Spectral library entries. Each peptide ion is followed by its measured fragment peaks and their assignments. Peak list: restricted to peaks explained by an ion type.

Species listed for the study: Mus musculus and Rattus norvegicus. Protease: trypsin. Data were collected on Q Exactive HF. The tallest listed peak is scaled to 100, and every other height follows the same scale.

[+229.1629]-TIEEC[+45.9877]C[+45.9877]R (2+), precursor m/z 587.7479
112.086	23.80 <R-NH3 immonium>
158.091	52.16 <y1-NH3>
175.118	69.38 <y1>
215.137	35.47 <internal-IE-CO>
230.169	100.00 <cleaved tag>
243.132	28.71 <internal-IE>
303.221	12.58 <a1>
307.087	11.04 <y2-NH3>
331.216	70.17 <b1>
416.305	8.10 <a2>
444.300	33.43 <b2>
473.110	30.27 <y3>
573.343	55.34 <b3>
578.742	27.62 <precursor-H2O++>
674.388	13.85 <a4>
702.383	70.90 <b4>
844.277	27.35 <y6>
851.381	14.79 <b5>
Conf.: 0.99

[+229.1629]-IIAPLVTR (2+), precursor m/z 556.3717
112.086	3.76 <R-NH3 immonium>
141.101	4.43 <internal-AP-CO>
158.091	13.73 <y1-NH3>
169.096	10.22 <internal-AP>
175.118	40.12 <y1>
183.148	26.37 <internal-PL-CO>
211.143	34.59 <internal-PL>
230.169	100.00 <cleaved tag>
259.139	14.20 <y2-NH3>
276.165	2.32 <y2>
282.179	7.57 <internal-IAP>
310.211	4.54 <internal-PLV>
315.257	28.21 <a1>
343.252	59.30 <b1>
358.206	8.30 <y3-NH3>
456.336	45.51 <b2>
499.375	4.62 <a3>
527.372	61.17 <b3>
547.365	2.78 <precursor-H2O++>
585.368	14.83 <y5>
624.421	2.55 <b4>
656.406	4.24 <y6>
737.509	26.73 <b5>
769.489	19.92 <y7>
836.576	11.08 <b6>
937.622	2.82 <b7>
Conf.: 0.99

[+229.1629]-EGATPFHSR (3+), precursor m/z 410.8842
110.071	89.60 <H immonium>
112.086	7.74 <R-NH3 immonium>
120.080	12.60 <F immonium>
157.108	1.45 <y1-H2O>
158.092	12.74 <y1-NH3>
175.118	40.31 <y1>
191.102	2.33 <y3-H2O++>
200.108	14.22 <y3++>
225.097	12.59 <internal-HS>
230.169	73.93 <cleaved tag>
245.124	3.09 <y2-NH3>
257.139	2.59 <internal-FH-CO>
262.149	30.54 <y2>
285.133	20.63 <internal-FH>
322.167	23.08 <y5++>
331.216	15.70 <a1>
359.211	40.80 <b1>
363.685	1.97 <y6-H2O++>
382.181	14.87 <y3-NH3>
388.237	12.14 <a2>
399.208	65.19 <y3>
404.880	9.11 <precursor-H2O+++>
416.232	83.30 <b2>
459.274	62.21 <a3>
487.269	100.00 <b3>
529.250	2.12 <y4-NH3>
546.276	58.74 <y4>
560.321	17.25 <a4>
570.306	26.86 <b4-H2O>
588.317	55.66 <b4>
626.304	6.42 <y5-NH3>
643.328	63.23 <y5>
804.442	2.95 <a6>
832.437	6.26 <b6>
Conf.: 0.99

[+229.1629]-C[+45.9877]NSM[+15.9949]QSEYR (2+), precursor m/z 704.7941
112.086	1.04 <R-NH3 immonium>
136.075	9.96 <Y immonium>
158.091	6.38 <y1-NH3>
175.118	12.94 <y1>
230.168	17.53 <cleaved tag>
321.154	5.16 <y2-NH3>
338.179	12.60 <y2>
351.170	2.27 <a1>
379.165	2.28 <b1>
465.214	1.47 <a2>
493.207	2.45 <b2>
552.244	4.67 <a3>
562.230	1.94 <b3-H2O>
580.240	2.16 <b3>
663.277	1.67 <b4-CH4SO>
672.793	100.00 <precursor-CH4SO++>
791.332	2.40 <b5-CH4SO>
1007.407	4.00 <b7-CH4SO>
Conf.: 0.99

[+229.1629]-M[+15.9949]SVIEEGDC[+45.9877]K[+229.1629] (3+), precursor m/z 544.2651
145.060	2.54 <internal-GD-CO>
173.055	2.96 <internal-GD>
215.138	5.54 <internal-IE-CO>
230.169	100.00 <cleaved tag>
231.096	9.39 <internal-EE-CO>
241.080	23.84 <internal-EE-H2O>
243.132	9.93 <internal-IE>
259.090	11.02 <internal-EE>
376.273	78.37 <y1>
377.203	28.78 <b1>
400.237	50.78 <b2-CH4SO>
436.240	15.28 <a2>
446.223	11.11 <b2-H2O>
464.234	54.69 <b2>
499.304	44.07 <b3-CH4SO>
525.270	95.75 <y2>
535.307	22.77 <a3>
563.302	96.19 <b3>
612.387	28.93 <b4-CH4SO>
640.296	31.01 <y3>
648.389	2.74 <a4>
676.386	66.16 <b4>
679.307	2.70 <y4-H2O>
697.317	76.66 <y4>
741.430	23.10 <b5-CH4SO>
805.427	40.36 <b5>
808.345	9.23 <y5-H2O>
826.359	23.19 <y5>
937.386	10.55 <y6-H2O>
955.401	11.67 <y6>
1106.517	2.47 <b8>
Conf.: 0.99